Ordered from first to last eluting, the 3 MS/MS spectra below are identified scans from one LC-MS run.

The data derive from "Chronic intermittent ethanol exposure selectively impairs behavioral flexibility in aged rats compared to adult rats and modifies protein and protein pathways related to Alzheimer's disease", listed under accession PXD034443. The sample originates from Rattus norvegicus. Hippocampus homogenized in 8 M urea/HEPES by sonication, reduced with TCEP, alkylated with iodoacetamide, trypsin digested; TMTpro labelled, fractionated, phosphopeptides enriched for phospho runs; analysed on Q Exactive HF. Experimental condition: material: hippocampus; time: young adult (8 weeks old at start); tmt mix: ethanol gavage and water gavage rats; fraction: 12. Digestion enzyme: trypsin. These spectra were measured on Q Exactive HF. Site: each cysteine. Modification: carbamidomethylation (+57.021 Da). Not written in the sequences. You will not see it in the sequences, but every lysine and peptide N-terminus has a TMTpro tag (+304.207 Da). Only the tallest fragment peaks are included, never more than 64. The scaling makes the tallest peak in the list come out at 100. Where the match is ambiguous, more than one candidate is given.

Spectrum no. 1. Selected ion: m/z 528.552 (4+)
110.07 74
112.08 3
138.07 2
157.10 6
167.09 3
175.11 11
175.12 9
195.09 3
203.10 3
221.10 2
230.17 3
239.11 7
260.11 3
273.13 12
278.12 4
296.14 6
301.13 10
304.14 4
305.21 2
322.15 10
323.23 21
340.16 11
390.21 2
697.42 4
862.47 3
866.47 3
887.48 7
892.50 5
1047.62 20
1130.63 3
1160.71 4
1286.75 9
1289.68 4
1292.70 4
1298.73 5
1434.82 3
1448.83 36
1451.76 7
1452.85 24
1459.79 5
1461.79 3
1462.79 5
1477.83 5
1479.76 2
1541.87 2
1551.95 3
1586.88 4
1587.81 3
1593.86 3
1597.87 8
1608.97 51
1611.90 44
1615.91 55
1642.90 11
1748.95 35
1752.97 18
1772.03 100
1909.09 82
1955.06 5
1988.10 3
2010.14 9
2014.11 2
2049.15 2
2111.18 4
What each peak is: 110.07 [imm(H)], 1047.62 [y(6)], 1286.75 [y(9)-H2O], 175.12 [y(1)], 1586.88 [y(11)-H2O], 1289.68 [b(9)], 2111.18 [p], 1160.71 [y(7)], 305.21 [intact tag], 390.21 [y(3)]
Assignment: TTHYGSLPQKSQR
Reliability: 90%
Formula: C80[13C]14H153N23[15N]4O27; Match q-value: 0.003; From protein: Myelin basic protein (Mbp, P02688)

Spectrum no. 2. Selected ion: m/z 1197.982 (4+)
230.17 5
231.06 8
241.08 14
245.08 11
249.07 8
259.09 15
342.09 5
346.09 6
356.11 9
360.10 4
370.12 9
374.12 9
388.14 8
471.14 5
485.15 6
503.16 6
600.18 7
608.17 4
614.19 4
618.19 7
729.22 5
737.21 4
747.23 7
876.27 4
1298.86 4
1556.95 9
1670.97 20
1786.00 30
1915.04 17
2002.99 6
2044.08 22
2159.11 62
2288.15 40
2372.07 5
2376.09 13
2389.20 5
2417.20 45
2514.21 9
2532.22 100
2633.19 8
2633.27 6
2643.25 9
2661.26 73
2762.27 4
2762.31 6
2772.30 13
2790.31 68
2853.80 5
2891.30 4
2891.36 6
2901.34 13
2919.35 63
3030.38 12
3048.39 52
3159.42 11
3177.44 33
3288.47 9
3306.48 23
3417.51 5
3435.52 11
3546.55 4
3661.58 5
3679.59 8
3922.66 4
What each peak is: 2532.22 [b(13)], 2661.26 [b(14)], 2790.31 [b(15)], 2919.35 [b(16)], 2159.11 [b(10)], 3048.39 [b(17)], 2417.20 [b(12)], 2288.15 [b(11)], 3177.44 [b(18)], 1786.00 [b(7)], 3306.48 [b(19)], 2044.08 [b(9)], 1915.04 [b(8)], 259.09 [int. EE], 241.08 [int. EE-H2O], 2901.34 [b(16)-H2O], 2772.30 [b(15)-H2O], 3030.38 [b(17)-H2O], 3435.52 [b(20)], 3159.42 [b(18)-H2O], 245.08 [y(2)-H2O], 2514.21 [b(13)-H2O], 356.11 [int. EED-H2O], 1556.95 [b(5)], 370.12 [int. EEE-H2O], 3288.47 [b(19)-H2O], 374.12 [int. EED], 2643.25 [b(14)-H2O], 231.06 [int. DD], 388.14 [int. EEE], 3679.59 [b(22)], 2633.27 [a(14)], 503.16 [int. EEED], 2762.31 [a(15)], 346.09 [int. DDD], 2891.36 [a(16)], 2389.20 [a(12)], 3417.51 [b(20)-H2O], 3661.58 [b(22)-H2O], 360.10 [y(3)-H2O], 737.21 [y(6)], 608.17 [y(5)], 1298.86 [b(3)], 3546.55 [b(21)-H2O]
Assignment: KKEEEDNEEDEEDEEEEEEEEDEDEEDDDDE
Reliability: 98%
Formula: C171[13C]21H285N37[15N]6O98; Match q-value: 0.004; From protein: High mobility group box 1 like 5 (Hmgb1l1, A0A0G2K6P4)

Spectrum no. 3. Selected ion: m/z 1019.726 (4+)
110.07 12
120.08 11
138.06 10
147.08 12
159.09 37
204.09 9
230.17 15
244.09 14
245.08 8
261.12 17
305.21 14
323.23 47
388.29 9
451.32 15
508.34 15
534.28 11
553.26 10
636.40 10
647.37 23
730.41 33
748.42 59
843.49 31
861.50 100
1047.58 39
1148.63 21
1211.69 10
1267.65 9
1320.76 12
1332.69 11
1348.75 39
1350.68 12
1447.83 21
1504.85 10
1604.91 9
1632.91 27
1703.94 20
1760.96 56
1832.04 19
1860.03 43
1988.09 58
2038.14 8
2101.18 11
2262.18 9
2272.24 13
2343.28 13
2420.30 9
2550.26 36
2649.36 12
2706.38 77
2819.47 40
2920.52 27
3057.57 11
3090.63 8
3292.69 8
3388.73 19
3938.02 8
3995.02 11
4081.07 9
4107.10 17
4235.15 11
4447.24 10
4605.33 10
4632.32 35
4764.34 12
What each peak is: 861.50 [b(5)], 748.42 [b(4)], 1047.58 [b(6)], 159.09 [imm(W)], 730.41 [b(4)-H2O], 843.49 [b(5)-H2O], 647.37 [b(3)], 1148.63 [b(7)], 261.12 [y(2)], 244.09 [y(2)-NH3], 305.21 [intact tag], 1350.68 [b(9)], 147.08 [y(1)], 1332.69 [b(9)-H2O], 534.28 [b(2)]
Assignment: DNLTLWTSDM[Oxidation]QGDGEEQNKEALQDVEDENQ
Reliability: 90%
Formula: C156[13C]14H265N41[15N]4O68S; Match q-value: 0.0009; From protein: 14-3-3 protein epsilon (Ywhae, P62260)